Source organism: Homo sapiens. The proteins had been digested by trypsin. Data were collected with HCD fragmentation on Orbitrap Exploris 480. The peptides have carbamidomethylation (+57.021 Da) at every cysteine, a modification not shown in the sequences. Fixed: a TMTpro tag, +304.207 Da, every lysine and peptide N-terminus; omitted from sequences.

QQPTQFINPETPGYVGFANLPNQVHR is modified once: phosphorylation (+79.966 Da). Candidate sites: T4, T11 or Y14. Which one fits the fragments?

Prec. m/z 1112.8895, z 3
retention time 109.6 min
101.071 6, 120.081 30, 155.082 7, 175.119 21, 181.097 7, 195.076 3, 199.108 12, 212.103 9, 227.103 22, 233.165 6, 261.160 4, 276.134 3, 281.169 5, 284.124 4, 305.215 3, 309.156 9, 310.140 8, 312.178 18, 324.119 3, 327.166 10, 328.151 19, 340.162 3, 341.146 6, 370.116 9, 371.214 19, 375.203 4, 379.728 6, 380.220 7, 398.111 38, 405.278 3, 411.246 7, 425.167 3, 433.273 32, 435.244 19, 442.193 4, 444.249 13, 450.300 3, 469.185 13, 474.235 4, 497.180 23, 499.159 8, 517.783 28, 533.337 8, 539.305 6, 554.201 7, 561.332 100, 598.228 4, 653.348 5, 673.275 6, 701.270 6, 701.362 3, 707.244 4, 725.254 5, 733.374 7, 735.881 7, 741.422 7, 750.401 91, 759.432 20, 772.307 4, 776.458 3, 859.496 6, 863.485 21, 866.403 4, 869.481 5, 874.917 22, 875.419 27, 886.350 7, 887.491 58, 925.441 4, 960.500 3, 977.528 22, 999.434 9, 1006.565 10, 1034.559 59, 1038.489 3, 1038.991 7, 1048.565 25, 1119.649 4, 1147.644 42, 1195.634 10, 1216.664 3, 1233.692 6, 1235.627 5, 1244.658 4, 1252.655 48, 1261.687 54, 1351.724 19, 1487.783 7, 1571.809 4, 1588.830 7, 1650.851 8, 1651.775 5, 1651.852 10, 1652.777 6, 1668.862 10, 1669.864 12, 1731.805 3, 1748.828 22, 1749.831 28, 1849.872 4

site: Y14 | peptide: QQPTQFINPETPGY[+79.9663]VGFANLPNQVHR. y15^2+ at 874.917 and b11 at 1588.830 will fit Y14 but will not fit T11. The modification must be on Y14, not on T4, to fit b5 at 887.491, b6 at 1034.559 and b8 at 1261.687.

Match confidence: 0.99
Explained peaks:
  175.12 y1
  312.18 y2
  411.25 y3
  539.31 y4
  653.35 y5
  750.40 y6
  863.49 y7
  977.53 y8
  1048.57 y9
  1195.63 y10
  1252.66 y11
  1351.72 y12
  1651.78 y14
  1748.83 y15
  874.92 y15^2+
  1849.87 y16
  925.44 y16^2+
  1038.49 y18^2+
  433.27 b1
  561.33 b2
  759.43 b4
  887.49 b5
  1034.56 b6
  1147.64 b7
  1261.69 b8
  1487.78 b10
  1588.83 b11
  733.37 y6-NH3
  960.50 y8-NH3
  1235.63 y11-NH3
  1731.81 y15-NH3
  866.40 y15-NH3^2+
  741.42 b4-H2O
  869.48 b5-H2O
  1244.66 b8-NH3
  1571.81 b11-NH3
  1668.86 b12-NH3
  405.28 a1
  533.34 a2
  859.50 a5
  1006.57 a6
  1119.65 a7
  1233.69 a8
  155.08 internal-PG
  181.10 internal-PT-H2O
  199.11 internal-PT
  212.10 internal-NP
  227.10 internal-PE
  233.17 internal-FI-CO
  261.16 internal-FI
  276.13 internal-QF
  309.16 internal-QPT-H2O
  310.14 internal-PET-H2O
  327.17 internal-QPT
  328.15 internal-PET
  340.16 internal-PNQ
  341.15 internal-NPE
  375.20 internal-FIN
  398.11 internal-PGY[+79.9663]
  442.19 internal-NPET
  474.24 internal-PTQF
  497.18 internal-PGY[+79.9663]V
  499.16 internal-TPGY[+79.9663]
  554.20 internal-PGY[+79.9663]VG
  701.27 internal-PGY[+79.9663]VGF
  701.36 internal-PTQFIN
  725.25 internal-PETPGY[+79.9663]
  101.07 immonium Q
  120.08 immonium F
  305.22 whole tag
  875.42 y15^2+ isotope
  1038.99 y18^2+ isotope
  1652.78 y14 isotope
  1669.86 b12-NH3 isotope
  1749.83 y15 isotope